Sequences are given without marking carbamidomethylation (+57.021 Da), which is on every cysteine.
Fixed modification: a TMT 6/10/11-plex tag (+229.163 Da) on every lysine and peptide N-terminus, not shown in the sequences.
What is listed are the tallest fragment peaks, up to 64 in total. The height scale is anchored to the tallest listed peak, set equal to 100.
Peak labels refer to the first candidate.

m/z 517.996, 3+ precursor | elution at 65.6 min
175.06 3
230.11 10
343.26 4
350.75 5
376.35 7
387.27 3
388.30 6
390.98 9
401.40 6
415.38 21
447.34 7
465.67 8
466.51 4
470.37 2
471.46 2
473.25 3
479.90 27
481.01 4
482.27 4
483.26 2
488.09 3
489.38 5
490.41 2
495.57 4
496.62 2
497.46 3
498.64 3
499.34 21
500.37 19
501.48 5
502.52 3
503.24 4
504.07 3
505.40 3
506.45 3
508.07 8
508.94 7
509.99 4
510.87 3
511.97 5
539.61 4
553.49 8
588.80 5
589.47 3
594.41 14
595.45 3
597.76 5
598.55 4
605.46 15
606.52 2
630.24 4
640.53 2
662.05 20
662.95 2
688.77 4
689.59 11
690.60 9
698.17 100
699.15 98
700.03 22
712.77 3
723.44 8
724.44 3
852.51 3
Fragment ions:
ion	m/z
y(1)+ +K	376.35
y(2)+ +A	447.34
y(3)+ +F	594.41
y(4)+ +E	723.44
y(5)+ +E	852.51
y(6)++ +K	605.46
b(1)+ +L	343.26
b(3)++ +KE	415.38
b(4)++ +E	479.90
b(5)++ +F	553.49
y(3)+ isotope	595.45
y(4)+ isotope	724.44
Match: LKEEFAK, confident
Mods: only the fixed ones
Share of listed intensity explained: 20%
Bond coverage: 6 of 6
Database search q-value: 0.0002
Protein match: 1-Cys peroxiredoxin (Synpcc7942_2449, Q31KE0)
Taxon: Synechococcus elongatus
Precursor neutral mass: 1550.966 Da
Stretches of unproven order: none

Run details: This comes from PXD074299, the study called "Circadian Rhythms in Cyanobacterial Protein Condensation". Sampled organism(s): Synechococcus elongatus PCC 7942 = FACHB-805. Conditions of this sample: strain: PCC 7942; time: dawn; extract: soluble supernatant fraction. The proteins were cleaved with trypsin. Acquisition details: instrument Orbitrap Fusion Lumos, fragmentation CID. Expect fragment mass errors of up to 0.5 m/z.